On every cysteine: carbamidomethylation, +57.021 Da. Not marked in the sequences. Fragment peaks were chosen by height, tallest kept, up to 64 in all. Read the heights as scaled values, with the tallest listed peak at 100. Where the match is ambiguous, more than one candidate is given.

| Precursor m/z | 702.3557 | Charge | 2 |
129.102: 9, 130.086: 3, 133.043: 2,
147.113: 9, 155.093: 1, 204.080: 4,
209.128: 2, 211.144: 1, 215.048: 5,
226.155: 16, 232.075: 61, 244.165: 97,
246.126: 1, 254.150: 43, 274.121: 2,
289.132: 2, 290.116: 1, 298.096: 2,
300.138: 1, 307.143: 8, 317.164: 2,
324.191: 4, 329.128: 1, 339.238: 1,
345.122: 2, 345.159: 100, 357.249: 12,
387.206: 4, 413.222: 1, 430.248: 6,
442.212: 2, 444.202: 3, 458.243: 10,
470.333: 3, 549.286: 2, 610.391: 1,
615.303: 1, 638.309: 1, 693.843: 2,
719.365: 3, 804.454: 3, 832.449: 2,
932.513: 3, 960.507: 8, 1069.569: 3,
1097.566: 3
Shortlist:
1. RLGMFNIQHCK (very likely, 90%)
Modified residues: only the fixed ones; Calculated mass: 1402.6962 Da; Bonds covered: 5 of 10; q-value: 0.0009; Source protein: Alpha-1-antitrypsin (SERPINA1, P01009); Protein positions: 247-257; Taxon: Homo sapiens; Precursor neutral mass: 1402.697 Da
Labelled peaks:
129.102: 9 (y1-H2O), 130.086: 3 (y1-NH3), 133.043: 2 (imm. C(cam)),
147.113: 9 (y1), 155.093: 1 (?), 204.080: 4 (?),
209.128: 2 (?), 211.144: 1 (?), 215.048: 5 (?),
226.155: 16 (?), 232.075: 61 (?), 244.165: 97 (?),
246.126: 1 (?), 254.150: 43 (?), 274.121: 2 (?),
289.132: 2 (y2-H2O), 290.116: 1 (y2-NH3), 298.096: 2 (?),
300.138: 1 (?), 307.143: 8 (y2), 317.164: 2 (?),
324.191: 4 (?), 329.128: 1 (?), 339.238: 1 (?),
345.122: 2 (?), 345.159: 100 (?), 357.249: 12 (?),
387.206: 4 (?), 413.222: 1 (?), 430.248: 6 (?),
442.212: 2 (?), 444.202: 3 (y3), 458.243: 10 (?),
470.333: 3 (?), 549.286: 2 (b9²⁺), 610.391: 1 (?),
615.303: 1 (?), 638.309: 1 (?), 693.843: 2 (parent-NH3²⁺),
719.365: 3 (b6), 804.454: 3 (a7), 832.449: 2 (b7),
932.513: 3 (a8), 960.507: 8 (b8), 1069.569: 3 (a9),
1097.566: 3 (b9)

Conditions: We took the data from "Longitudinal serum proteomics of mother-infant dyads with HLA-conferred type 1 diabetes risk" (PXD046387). The sample originates from Homo sapiens. The sample: material: serum; clinical group: HLA-conferred type 1 diabetes risk. The sample was digested using trypsin. The instrument was Q Exactive HF, and the fragmentation method was HCD.